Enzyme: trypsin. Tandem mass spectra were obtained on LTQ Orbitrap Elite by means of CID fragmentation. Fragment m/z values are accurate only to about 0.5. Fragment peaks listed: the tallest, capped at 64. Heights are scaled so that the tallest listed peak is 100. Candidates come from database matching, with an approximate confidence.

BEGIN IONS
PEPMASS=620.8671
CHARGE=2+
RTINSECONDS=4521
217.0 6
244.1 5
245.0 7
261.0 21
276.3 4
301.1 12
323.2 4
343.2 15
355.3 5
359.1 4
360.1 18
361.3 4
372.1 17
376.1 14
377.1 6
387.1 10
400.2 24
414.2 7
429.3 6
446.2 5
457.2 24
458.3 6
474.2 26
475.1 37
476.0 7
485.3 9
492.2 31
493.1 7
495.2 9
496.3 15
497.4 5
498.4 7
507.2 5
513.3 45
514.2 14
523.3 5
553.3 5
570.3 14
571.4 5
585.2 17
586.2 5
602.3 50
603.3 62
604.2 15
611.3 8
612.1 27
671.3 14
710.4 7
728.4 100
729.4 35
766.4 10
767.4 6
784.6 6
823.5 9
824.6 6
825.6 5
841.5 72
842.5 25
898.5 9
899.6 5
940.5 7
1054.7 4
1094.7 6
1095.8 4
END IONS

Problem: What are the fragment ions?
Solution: b3 at 301.1; y3 at 343.2; a4 at 372.1; b4 at 400.2; y4 at 457.2; y4 13C at 458.3; a5 at 485.3; b5-H2O at 495.2; b5-NH3 at 496.3; b5-NH3 13C at 497.4; b5 at 513.3; b5 13C at 514.2; y5 or b6 at 570.3; parent-H2O++ at 612.1; y6 or b7 at 671.3; y7-H2O at 710.4; y7 at 728.4; y7 13C at 729.4; b8-H2O at 766.4; b8 at 784.6; y8-H2O at 823.5; y8 at 841.5; y8 13C at 842.5; b9 at 898.5; b9 13C at 899.6; y9 at 940.5; y10 at 1054.7; b11 at 1094.7; b11 13C at 1095.8

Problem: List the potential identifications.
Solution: VSNVLGTINPVK (firm)

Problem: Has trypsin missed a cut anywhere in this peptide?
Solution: No.